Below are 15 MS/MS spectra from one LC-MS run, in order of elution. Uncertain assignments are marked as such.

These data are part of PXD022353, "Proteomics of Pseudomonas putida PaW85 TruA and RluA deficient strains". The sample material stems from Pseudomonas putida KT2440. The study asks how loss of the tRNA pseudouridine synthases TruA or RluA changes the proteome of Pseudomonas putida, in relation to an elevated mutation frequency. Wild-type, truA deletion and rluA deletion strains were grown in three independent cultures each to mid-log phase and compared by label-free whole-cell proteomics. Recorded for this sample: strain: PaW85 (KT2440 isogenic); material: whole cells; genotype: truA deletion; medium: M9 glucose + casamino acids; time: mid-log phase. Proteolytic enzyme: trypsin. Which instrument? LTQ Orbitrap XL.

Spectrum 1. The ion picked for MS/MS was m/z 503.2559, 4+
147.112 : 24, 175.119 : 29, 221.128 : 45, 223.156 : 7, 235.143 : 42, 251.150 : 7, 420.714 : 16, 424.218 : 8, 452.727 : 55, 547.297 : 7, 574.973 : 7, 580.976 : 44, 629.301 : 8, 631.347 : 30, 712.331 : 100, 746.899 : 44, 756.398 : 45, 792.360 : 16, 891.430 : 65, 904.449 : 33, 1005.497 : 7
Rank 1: VYVRDGSNITGSEQEAKR isolated at M+1 [highly likely]
Modified residues: none
Calculated monoisotopic mass: 2007.9974 Da
Matched intensity: 42%
Backbone bonds with an ion: 6 of 17
From protein: LPS-assembly lipoprotein LptE (lptE, Q88DN0)
Protein positions: 120-137
Species: Pseudomonas putida
Residues whose order the peaks leave open: V1-N8, S12-E13, Q14-K17
Fragment annotation: 175.119 = y1; 235.143 = a2; 424.218 = y7++; 452.727 = y8++; 631.347 = y5; 891.430 = b8; 904.449 = y8; 1005.497 = y9

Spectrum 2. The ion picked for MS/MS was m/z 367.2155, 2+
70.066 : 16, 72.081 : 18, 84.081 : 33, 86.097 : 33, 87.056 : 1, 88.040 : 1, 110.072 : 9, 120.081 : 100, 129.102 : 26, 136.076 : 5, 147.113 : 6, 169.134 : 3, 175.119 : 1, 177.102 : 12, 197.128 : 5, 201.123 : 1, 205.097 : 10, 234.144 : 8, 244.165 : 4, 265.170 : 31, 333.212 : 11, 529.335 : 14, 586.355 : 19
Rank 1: FGPVVSK [almost certain]
Modified residues: none
Calculated monoisotopic mass: 732.4170 Da
Mass error: -0.8 ppm
Matched intensity: 85%
Backbone bonds with an ion: 5 of 6
From protein: GTP pyrophosphokinase (relA, Q88MB8)
Protein positions: 108-114
Species: Pseudomonas putida
Residues whose order the peaks leave open: P3-V4
Fragment annotation: 70.066 = imm P; 72.081 = imm V; 84.081 = imm K-NH3; 120.081 = imm F; 129.102 = y1-H2O; 147.113 = y1; 169.134 = internal PV-CO; 177.102 = a2; 197.128 = internal PV; 205.097 = b2; 234.144 = y2; 265.170 = y5++; 333.212 = y3; 529.335 = y5; 586.355 = y6

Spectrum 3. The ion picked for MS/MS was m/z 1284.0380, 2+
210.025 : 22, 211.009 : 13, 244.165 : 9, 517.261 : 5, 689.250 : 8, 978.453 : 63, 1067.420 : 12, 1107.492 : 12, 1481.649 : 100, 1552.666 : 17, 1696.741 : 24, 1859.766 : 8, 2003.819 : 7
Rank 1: DGSMATGSYGSAPNYEPNSYSDAPK isolated at M+1 [highly likely]
Modified residues: none
Calculated monoisotopic mass: 2565.0602 Da
Matched intensity: 74%
Backbone bonds with an ion: 6 of 24
From protein: Catalase (katA, Q88QK9)
Protein positions: 366-390
Species: Pseudomonas putida
Residues whose order the peaks leave open: D1-Y9, G10-A12, P13-Y15, P17-Y20, S21-A23, P24-K25
Fragment annotation: 244.165 = y2; 517.261 = y5; 689.250 = b8-H2O; 978.453 = y9; 1107.492 = y10; 1481.649 = y13; 1696.741 = y16

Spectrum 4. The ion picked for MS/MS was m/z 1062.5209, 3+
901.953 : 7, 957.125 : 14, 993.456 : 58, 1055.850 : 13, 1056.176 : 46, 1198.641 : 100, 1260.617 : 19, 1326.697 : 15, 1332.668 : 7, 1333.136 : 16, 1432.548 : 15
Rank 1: TTIGFGSPNKQGKEDC(cam)HGAPLGNDEIALTR isolated at M+2 [about even]
Fragment annotation: 993.456 = b19++; 1055.850 = parent-H2O+++; 1056.176 = parent-NH3+++; 1198.641 = y11; 1260.617 = y23++; 1326.697 = y13

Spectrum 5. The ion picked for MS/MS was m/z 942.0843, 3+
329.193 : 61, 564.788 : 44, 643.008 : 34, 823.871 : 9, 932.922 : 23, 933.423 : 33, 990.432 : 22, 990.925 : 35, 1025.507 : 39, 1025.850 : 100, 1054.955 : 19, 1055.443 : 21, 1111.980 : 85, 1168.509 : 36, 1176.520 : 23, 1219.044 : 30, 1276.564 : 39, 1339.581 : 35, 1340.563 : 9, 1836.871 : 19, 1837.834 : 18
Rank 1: AAQDTLNEDFAGC(cam)WDAPGERDKAER isolated at M+2 [highly likely]
Modified residues: carbamidomethylation on C13
Calculated monoisotopic mass: 2821.2362 Da
Matched intensity: 51%
Backbone bonds with an ion: 10 of 24
From protein: Co-chaperone protein HscB homolog (hscB, Q88PK5)
Protein positions: 125-149
Species: Pseudomonas putida
Residues whose order the peaks leave open: F10-A11, G12-D15, A16-R25
Fragment annotation: 564.788 = y10++; 823.871 = y14++; 932.922 = y16++; 933.423 = y16++ iso1; 990.432 = y17++; 1054.955 = y18++; 1111.980 = y19++; 1168.509 = y20++; 1176.520 = b11; 1219.044 = y21++; 1276.564 = y22++; 1340.563 = y23++

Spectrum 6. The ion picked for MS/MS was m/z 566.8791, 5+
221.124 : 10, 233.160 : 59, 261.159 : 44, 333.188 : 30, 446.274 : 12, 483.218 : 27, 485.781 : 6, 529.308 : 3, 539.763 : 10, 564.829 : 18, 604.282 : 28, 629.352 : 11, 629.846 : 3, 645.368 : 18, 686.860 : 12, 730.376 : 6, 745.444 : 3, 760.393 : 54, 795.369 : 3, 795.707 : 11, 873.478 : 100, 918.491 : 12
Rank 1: GRFESHHNIEYSDEALRAAAELASR isolated at M+1 [highly likely]
Modified residues: none
Calculated monoisotopic mass: 2828.3590 Da
Matched intensity: 36%
Backbone bonds with an ion: 10 of 24
From protein: ATP-dependent serine protease (clpA, Q88FS5)
Protein positions: 367-391
Species: Pseudomonas putida
Residues whose order the peaks leave open: G1-N8, L16-E21, A23-R25
Fragment annotation: 333.188 = y3; 446.274 = y4; 483.218 = b8++; 529.308 = y10++; 539.763 = b9++; 564.829 = y11++; 604.282 = b10++; 629.352 = y12++; 686.860 = y13++; 730.376 = y14++; 795.369 = b21+++; 795.707 = b21+++ iso1

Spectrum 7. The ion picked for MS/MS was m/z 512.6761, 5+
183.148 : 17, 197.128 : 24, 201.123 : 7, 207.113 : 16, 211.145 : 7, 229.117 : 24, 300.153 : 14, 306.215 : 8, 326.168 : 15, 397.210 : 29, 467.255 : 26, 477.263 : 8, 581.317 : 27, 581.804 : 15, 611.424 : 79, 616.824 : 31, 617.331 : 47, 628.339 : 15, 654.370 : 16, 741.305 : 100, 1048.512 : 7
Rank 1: QIHFFGLGASAPVALDAQHKFFR isolated at M+2 [about even]
Fragment annotation: 467.255 = y7++; 581.317 = y9++; 616.824 = y10++; 617.331 = y10++ iso1; 1048.512 = y8

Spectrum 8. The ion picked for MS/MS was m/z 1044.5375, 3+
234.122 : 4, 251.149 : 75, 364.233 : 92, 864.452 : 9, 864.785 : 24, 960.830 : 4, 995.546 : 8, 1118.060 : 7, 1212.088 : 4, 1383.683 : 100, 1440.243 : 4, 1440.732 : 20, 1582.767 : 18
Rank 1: LHLPFTWASPDIDEQRLDGEPPVELVR isolated at M+2 [about even]
Fragment annotation: 251.149 = b2; 364.233 = b3; 995.546 = y9; 1118.060 = y20++; 1383.683 = y24++

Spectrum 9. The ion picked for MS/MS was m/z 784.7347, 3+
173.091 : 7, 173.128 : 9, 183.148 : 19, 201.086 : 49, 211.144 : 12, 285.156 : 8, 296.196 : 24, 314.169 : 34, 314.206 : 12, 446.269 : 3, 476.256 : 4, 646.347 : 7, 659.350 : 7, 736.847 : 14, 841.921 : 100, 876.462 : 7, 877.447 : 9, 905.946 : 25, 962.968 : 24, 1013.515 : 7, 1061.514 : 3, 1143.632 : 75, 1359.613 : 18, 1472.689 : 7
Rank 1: EALLNGAPILC(cam)DAHMVAEGITR isolated at M+1 [almost certain]
Modified residues: carbamidomethylation on C11
Calculated monoisotopic mass: 2350.1773 Da
Matched intensity: 73%
Backbone bonds with an ion: 12 of 21
From protein: Precorrin-8X methylmutase (cobH, Q88DJ7)
Protein positions: 64-85
Species: Pseudomonas putida
Residues whose order the peaks leave open: E1-A2, P8-I9, C11-A13, M15-V16, A17-E18, G19-R22
Fragment annotation: 173.091 = a2; 183.148 = internal PI-CO; 201.086 = b2; 211.144 = internal PI; 285.156 = internal LNG; 314.169 = b3; 446.269 = y4; 646.347 = y6; 736.847 = y13++; 841.921 = y15++; 876.462 = y8; 877.447 = y16++; 905.946 = y17++; 962.968 = y18++; 1013.515 = y9; 1359.613 = y12; 1472.689 = y13

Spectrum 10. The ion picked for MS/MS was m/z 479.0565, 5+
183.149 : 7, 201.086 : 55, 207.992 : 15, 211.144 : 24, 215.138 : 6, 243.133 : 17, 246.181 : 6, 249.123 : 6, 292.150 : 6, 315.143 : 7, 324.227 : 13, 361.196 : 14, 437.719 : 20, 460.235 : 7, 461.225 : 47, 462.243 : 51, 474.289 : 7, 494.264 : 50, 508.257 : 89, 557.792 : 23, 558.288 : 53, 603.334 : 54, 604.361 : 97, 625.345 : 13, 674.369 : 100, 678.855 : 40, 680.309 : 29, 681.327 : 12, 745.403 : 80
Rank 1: AKRAEC(cam)WIVLEAAFAAEEVVK isolated at M+1 [highly likely]
Modified residues: carbamidomethylation on C6
Calculated monoisotopic mass: 2389.2464 Da
Matched intensity: 50%
Backbone bonds with an ion: 8 of 20
From protein: 30S ribosomal protein S1 (rpsA, Q88M03)
Protein positions: 107-127
Species: Pseudomonas putida
Residues whose order the peaks leave open: A1-I8, L10-E11, A12-F14, E18-V19, V20-K21
Fragment annotation: 201.086 = internal AE; 215.138 = internal LE-CO; 243.133 = internal LE; 246.181 = y2; 474.289 = y4; 508.257 = b8++; 557.792 = b9++; 603.334 = y5; 674.369 = y6; 678.855 = b11++; 745.403 = y7

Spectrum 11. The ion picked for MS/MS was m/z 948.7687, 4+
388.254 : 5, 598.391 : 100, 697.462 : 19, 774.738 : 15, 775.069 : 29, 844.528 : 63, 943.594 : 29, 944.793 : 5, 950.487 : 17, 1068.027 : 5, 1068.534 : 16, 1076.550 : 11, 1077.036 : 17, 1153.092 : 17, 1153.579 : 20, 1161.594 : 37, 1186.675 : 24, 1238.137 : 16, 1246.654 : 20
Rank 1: QKPIYHSTYTGRPPDEPAILGVALNEVFVPILQK isolated at M+1 [highly likely]
Modified residues: none
Calculated monoisotopic mass: 3790.0458 Da
Matched intensity: 87%
Backbone bonds with an ion: 9 of 33
From protein: 3-octaprenyl-4-hydroxybenzoate carboxy-lyase (ubiD, Q88CG8)
Protein positions: 310-343
Species: Pseudomonas putida
Residues whose order the peaks leave open: Q1-I19, L20-G21, V22-A23, N25-E26, P30-I31, L32-K34
Fragment annotation: 388.254 = y3; 598.391 = y5; 697.462 = y6; 774.738 = b21+++; 775.069 = b21+++ iso1; 844.528 = y7; 943.594 = y8; 1068.027 = b19-NH3++; 1068.534 = b19-NH3++ iso1; 1076.550 = b19++; 1153.092 = b21-NH3++; 1161.594 = b21++; 1186.675 = y10; 1238.137 = b23-NH3++; 1246.654 = b23++

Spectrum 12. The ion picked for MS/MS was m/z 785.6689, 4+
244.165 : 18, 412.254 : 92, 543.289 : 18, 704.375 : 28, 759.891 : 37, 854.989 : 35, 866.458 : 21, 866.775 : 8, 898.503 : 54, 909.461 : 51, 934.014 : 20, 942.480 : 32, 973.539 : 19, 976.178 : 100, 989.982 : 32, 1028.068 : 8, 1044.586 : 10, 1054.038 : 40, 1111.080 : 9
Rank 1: VLTVEYTLLKDVNDQPEHAAQMIELLR isolated at M+1 [highly likely]
Modified residues: none
Calculated monoisotopic mass: 3137.6431 Da
Matched intensity: 59%
Backbone bonds with an ion: 8 of 26
From protein: Dual-specificity RNA methyltransferase RlmN (rlmN, Q88PK0)
Protein positions: 264-290
Species: Pseudomonas putida
Residues whose order the peaks leave open: V1-L2, E5-L9, D11-Q15, P16-H18, A20-R27
Fragment annotation: 704.375 = y12++; 759.891 = y13-NH3++; 866.458 = b15++; 909.461 = y23+++; 942.480 = y24+++; 973.539 = y8; 976.178 = y25+++; 989.982 = y17++; 1044.586 = y9; 1054.038 = y18++

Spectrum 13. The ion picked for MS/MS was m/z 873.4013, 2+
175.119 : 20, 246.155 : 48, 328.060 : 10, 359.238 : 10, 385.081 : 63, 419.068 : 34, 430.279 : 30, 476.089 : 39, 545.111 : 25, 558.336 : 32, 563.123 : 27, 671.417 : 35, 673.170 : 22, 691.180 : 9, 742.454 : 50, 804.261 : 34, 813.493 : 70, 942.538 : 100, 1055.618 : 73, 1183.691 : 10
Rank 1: C(pyrocam)DC(cam)GSQLEAALQAIAR [more likely than not]
Fragment annotation: 175.119 = y1; 246.155 = y2; 359.238 = y3; 419.068 = b3; 430.279 = y4; 476.089 = b4; 545.111 = b5-H2O; 558.336 = y5; 563.123 = b5; 671.417 = y6; 673.170 = b6-H2O; 691.180 = b6; 742.454 = y7; 804.261 = b7; 813.493 = y8; 942.538 = y9; 1055.618 = y10; 1183.691 = y11

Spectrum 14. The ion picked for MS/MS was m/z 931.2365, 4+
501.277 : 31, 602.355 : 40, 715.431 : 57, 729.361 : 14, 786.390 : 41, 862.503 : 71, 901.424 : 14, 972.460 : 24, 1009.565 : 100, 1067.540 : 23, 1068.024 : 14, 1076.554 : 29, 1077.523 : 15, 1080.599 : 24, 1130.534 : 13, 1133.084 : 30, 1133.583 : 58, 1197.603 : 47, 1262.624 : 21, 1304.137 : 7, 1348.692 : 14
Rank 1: VAELAESKDVDGIVITHGTDTLEETAYFLNLVEK isolated at M+2 [about even]
Fragment annotation: 602.355 = y5; 715.431 = y6; 862.503 = y7; 1067.540 = b21-H2O++; 1068.024 = b21-NH3++; 1076.554 = b21++; 1133.084 = b22++; 1133.583 = b22++ iso1; 1197.603 = b23++; 1304.137 = b25-NH3++

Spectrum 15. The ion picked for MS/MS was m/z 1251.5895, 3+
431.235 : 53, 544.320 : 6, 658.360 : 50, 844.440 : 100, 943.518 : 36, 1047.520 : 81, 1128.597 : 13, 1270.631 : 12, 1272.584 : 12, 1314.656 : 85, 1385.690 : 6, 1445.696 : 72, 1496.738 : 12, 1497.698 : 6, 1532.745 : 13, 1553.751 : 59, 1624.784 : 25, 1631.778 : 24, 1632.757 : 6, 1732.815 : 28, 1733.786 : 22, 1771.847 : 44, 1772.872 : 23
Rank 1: IVDPEDRNTTMLFGDAATATWMGENAVWNLGQAR isolated at M+2 [highly likely]
Modified residues: none
Calculated monoisotopic mass: 3749.7566 Da
Matched intensity: 63%
Backbone bonds with an ion: 13 of 33
From protein: Beta-ketoacyl-acyl-carrier-protein synthase I (PP_4379, Q88ES4)
Protein positions: 147-180
Species: Pseudomonas putida
Residues whose order the peaks leave open: I1-M11, G14-A19, G23-E24, N25-A26, G31-R34
Fragment annotation: 431.235 = y4; 544.320 = y5; 658.360 = y6; 844.440 = y7; 943.518 = y8; 1128.597 = y10; 1272.584 = b11; 1314.656 = y12; 1385.690 = b12; 1445.696 = y13; 1532.745 = b13; 1631.778 = y14; 1732.815 = y15